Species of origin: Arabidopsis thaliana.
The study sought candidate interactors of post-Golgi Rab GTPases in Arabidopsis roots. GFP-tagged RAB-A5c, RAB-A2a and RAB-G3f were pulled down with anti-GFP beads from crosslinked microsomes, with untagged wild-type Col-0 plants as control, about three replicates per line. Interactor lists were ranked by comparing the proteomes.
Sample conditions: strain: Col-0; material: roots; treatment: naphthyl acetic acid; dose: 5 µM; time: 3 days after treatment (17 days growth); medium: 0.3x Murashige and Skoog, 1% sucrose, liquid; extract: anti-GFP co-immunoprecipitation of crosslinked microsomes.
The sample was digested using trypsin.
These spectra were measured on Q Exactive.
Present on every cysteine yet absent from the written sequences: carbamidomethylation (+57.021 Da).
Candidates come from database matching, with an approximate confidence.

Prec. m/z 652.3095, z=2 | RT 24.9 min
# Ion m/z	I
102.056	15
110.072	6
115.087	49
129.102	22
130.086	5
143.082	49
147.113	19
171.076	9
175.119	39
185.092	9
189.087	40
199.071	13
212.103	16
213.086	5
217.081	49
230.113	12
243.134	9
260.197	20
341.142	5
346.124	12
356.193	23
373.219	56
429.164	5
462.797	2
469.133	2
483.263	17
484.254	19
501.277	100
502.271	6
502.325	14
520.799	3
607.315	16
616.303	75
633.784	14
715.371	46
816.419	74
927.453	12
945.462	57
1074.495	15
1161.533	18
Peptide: AASEETVDQPTR
Confidence: 99%
Monoisotopic mass: 1302.6052 Da
Precursor error: -0.6 ppm
Explained intensity: 83%
Cleavages seen: 9 of 11
Observed mass: 1302.604 Da
Order taken from the database: P10-T11
Matched peaks: 102.056 [imm. E], 115.087 [a2], 143.082 [b2], 175.119 [y1], 189.087 [internal-SE-CO], 199.071 [internal-SE-H2O], 212.103 [b3-H2O], 217.081 [internal-SE], 230.113 [b3], 341.142 [b4-H2O], 346.124 [internal-SEE], 356.193 [y3-NH3], 373.219 [y3], 483.263 [y4-H2O], 484.254 [y4-NH3], 501.277 [y4], 616.303 [y5], 715.371 [y6], 816.419 [y7], 927.453 [y8-H2O], 945.462 [y8], 1074.495 [y9], 1161.533 [y10]